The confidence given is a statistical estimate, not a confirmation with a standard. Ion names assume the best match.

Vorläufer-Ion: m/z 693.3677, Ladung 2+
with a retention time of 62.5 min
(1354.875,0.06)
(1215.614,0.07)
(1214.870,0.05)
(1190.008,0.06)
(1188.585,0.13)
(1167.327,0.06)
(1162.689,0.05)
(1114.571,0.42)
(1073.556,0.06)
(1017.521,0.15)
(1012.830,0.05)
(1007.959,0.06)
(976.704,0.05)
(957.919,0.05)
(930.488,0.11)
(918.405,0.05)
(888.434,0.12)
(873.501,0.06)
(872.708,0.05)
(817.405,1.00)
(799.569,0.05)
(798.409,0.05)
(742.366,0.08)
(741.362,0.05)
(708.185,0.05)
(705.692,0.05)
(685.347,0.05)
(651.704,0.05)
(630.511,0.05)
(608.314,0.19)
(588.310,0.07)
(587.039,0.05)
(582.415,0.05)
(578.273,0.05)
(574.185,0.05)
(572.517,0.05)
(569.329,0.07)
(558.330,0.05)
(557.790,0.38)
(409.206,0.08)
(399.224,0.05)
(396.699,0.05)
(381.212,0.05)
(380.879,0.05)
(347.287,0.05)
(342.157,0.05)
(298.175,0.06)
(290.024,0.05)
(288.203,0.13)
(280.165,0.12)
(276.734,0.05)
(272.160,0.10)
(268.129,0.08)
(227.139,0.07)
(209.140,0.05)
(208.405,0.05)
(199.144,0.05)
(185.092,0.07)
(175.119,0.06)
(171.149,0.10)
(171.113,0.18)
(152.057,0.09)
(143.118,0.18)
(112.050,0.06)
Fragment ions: 817.405 [y7], 1114.571 [y10], 557.790 [y10 2+], 608.314 [y11 2+], 143.118 [a2], 171.113 [b2], 1017.521 [y9], 280.165 [int(VTP-H2O)], 930.488 [y8], 272.160 [b3], 409.206 [y7 2+], 1215.614 [y11], 185.092 [int(PS)], 569.329 [b6], 175.119 [y1], 298.175 [int(VTP)], 399.224 [int(TPSL)]
Shortlist:
1) AVTPSLPSEEVTR 99%
Elemental formula: C59H100N16O22 | Theoretical neutral mass: 1384.7198 Da | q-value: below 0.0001 | Protein: Uncharacterized protein (CHLRE_16g657350v5, A8J8I4) | Protein positions: 374-386 | Residues whose order the peaks leave open: A1-V2, P7-T12

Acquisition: The sample material stems from Chlamydomonas reinhardtii. Sample details: material: soluble secretome of mating gametes; extract: SDS-PAGE gel slice, tryptic digest. Digestion of the proteins employed trypsin. Spectra were acquired on Orbitrap Fusion.